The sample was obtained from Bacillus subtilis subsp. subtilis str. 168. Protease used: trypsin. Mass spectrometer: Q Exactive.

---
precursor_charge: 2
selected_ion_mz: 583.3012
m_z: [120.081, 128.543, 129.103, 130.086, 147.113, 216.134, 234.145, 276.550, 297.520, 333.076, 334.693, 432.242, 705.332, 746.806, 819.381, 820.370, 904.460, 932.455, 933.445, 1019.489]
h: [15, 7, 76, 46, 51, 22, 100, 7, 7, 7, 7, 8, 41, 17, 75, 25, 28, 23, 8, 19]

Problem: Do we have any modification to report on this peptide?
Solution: No modification to report.

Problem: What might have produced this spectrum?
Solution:
* RFQTGDNISK, almost certain

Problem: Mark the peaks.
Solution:
147.11	y1
234.15	y2
432.24	b3
705.33	b6
819.38	b7
932.46	b8
1019.49	b9
129.10	y1-H2O
130.09	y1-NH3
216.13	y2-H2O
904.46	a8
120.08	imm. F

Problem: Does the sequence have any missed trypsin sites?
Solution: missed=1; after R1.